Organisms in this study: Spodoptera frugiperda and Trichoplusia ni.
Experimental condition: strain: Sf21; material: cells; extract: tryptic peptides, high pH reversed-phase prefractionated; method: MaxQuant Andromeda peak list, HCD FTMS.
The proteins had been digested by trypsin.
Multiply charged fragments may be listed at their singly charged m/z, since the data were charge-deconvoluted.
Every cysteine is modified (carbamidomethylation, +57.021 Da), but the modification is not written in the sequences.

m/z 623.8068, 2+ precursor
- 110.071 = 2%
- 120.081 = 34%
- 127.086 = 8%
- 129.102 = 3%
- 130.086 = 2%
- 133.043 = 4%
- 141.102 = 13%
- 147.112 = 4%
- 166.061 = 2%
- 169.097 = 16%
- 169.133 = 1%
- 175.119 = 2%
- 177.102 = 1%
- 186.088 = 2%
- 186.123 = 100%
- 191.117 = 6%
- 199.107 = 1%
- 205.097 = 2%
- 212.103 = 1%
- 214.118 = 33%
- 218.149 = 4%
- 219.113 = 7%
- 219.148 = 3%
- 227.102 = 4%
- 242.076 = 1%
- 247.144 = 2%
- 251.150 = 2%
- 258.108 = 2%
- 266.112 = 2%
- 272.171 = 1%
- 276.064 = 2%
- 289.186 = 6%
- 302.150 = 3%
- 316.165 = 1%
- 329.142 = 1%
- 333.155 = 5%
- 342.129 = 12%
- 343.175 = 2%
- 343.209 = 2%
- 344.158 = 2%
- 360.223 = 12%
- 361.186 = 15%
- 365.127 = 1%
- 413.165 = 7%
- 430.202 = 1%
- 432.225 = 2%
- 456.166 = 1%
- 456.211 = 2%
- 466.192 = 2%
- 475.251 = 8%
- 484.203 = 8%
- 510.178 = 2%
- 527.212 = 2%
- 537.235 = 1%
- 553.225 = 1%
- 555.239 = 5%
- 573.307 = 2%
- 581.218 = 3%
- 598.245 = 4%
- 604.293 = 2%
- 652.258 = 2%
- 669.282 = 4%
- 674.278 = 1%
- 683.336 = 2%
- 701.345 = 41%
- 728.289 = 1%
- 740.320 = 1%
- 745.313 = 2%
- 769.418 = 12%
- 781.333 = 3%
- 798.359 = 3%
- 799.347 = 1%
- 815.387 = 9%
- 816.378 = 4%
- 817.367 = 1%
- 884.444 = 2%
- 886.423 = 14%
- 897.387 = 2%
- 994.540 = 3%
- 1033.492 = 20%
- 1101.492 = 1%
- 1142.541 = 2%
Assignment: NVFANPEDAAAK
Reliability: 0.99
Elemental formula: C54H83N15O19; Explained intensity: 75%; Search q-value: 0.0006; Precursor neutral mass: 1245.599 Da
Fragment matches:
120.081,F immonium
129.102,y1-H2O
130.086,y1-NH3
147.112,y1
186.088,internal-AN
186.123,a2
191.117,internal-FA-CO
199.107,internal-PE-CO
212.103,internal-NP
214.118,b2
218.149,y2
219.113,internal-FA
219.148,internal-VF-CO
227.102,internal-PE
247.144,internal-VF
258.108,internal-DAA
289.186,y3
329.142,internal-DAAA
333.155,internal-FAN
342.129,internal-PED
343.175,b3-H2O
344.158,b3-NH3
360.223,y4
361.186,b3
413.165,internal-PEDA
432.225,b4
475.251,y5
484.203,internal-PEDAA
555.239,internal-PEDAAA
604.293,y6
683.336,y7-H2O
701.345,y7
798.359,y8-NH3
815.387,y8
886.423,y9
1033.492,y10